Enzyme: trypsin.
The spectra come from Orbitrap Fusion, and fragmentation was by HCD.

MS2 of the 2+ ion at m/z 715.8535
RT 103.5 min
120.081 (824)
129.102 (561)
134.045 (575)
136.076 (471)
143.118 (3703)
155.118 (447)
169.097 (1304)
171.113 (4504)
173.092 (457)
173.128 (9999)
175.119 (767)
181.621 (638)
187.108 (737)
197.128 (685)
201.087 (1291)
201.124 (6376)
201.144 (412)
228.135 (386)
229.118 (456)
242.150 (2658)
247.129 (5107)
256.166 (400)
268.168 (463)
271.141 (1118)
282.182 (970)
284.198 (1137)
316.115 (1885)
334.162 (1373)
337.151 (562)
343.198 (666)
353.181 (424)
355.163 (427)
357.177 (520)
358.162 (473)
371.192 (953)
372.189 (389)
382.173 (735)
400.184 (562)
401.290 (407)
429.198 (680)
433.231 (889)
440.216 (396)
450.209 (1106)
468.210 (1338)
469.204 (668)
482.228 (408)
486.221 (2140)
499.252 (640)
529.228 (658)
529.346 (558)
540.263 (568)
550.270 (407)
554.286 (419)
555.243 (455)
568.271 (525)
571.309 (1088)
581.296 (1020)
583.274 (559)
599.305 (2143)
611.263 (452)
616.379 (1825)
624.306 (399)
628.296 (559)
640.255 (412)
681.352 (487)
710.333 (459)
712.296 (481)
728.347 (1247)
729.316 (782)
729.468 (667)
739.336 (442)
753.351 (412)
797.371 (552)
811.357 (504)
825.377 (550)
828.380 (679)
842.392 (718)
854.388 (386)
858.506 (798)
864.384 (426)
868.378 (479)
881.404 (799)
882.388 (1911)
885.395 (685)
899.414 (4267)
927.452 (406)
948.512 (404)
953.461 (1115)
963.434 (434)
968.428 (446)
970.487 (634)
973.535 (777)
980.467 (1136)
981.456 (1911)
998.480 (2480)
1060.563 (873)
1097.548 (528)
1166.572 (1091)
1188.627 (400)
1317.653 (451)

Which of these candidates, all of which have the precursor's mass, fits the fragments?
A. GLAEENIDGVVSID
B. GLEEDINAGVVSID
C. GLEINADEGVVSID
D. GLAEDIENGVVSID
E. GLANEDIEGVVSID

The peptide is GLAEDIENGVVSID (D).

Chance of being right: 99%
Peak identities: 134.045 (y1), 143.118 (a2), 169.097 (internal-VS-H2O), 171.113 (b2), 173.092 (internal-AE-CO), 173.128 (internal-SI-CO), 187.108 (internal-VS), 201.087 (internal-AE), 201.124 (internal-SI), 229.118 (y2-H2O), 242.150 (b3), 247.129 (y2), 256.166 (internal-GVV), 271.141 (internal-NGV), 316.115 (internal-AED), 334.162 (y3), 343.198 (a4), 353.181 (b4-H2O), 357.177 (internal-IEN), 358.162 (internal-EDI), 371.192 (b4), 400.184 (internal-ENGV), 429.198 (internal-LAED), 433.231 (y4), 468.210 (b5-H2O), 486.221 (b5), 571.309 (y6-H2O), 581.296 (b6-H2O), 599.305 (b6), 710.333 (b7-H2O), 728.347 (b7), 842.392 (b8), 881.404 (b9-H2O), 882.388 (b9-NH3), 899.414 (b9), 970.487 (a10), 980.467 (b10-H2O), 981.456 (b10-NH3), 998.480 (b10), 1097.548 (b11), 1166.572 (b12-H2O)